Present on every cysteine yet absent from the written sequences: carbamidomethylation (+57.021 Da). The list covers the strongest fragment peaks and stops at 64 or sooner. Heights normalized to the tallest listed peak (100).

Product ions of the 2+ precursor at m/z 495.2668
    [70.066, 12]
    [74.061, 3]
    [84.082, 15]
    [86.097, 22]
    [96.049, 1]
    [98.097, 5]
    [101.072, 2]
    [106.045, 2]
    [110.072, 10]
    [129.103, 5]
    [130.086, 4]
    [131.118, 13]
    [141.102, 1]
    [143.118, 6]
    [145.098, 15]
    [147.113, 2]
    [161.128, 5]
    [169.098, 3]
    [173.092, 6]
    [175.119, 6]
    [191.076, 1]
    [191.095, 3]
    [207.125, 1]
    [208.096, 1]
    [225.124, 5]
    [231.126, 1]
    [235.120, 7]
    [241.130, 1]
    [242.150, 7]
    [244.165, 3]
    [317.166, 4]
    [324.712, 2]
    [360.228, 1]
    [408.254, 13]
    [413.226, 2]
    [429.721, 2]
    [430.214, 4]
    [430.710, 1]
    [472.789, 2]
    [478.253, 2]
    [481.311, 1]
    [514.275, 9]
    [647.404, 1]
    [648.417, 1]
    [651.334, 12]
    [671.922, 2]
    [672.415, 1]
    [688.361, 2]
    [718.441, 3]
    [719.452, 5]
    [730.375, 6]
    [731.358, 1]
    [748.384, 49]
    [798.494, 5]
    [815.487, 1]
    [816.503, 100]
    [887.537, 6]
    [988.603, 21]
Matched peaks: 175.119 y1+ +R | 413.226 y3+ +TH | 514.275 y4+ +T | 651.334 y5+ +H | 748.384 y6+ +P | 242.150 b2+ +LQ | 317.166 y5-H2O++ | 730.375 y6-H2O+ | 731.358 y6-NH3+ | 429.721 y7-H2O++ | 430.214 y7-NH3++ | 225.124 b2-NH3+ | 70.066 imm P | 74.061 imm T | 86.097 imm L/I | 101.072 imm Q | 110.072 imm H
Possible peptides:
1) LQPHTTHR: 99%
Modifications: none; Chemical formula: C42H68N16O12; Monoisotopic mass: 988.5203 Da; Matched intensity: 36%; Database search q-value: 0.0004; Organism: Streptomyces rimosus; Observed mass: 988.519 Da; Residues the ladder does not order: L1-Q2, T6-H7

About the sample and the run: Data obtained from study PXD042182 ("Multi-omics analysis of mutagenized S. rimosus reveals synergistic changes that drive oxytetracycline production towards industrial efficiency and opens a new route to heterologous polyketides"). The origin of the sample is Streptomyces rimosus subsp. rimosus. The sample: material: cells. The proteins had been digested by trypsin. Instrument: Q Exactive HF. Multiply charged fragments may be listed at their singly charged m/z, since the data were charge-deconvoluted.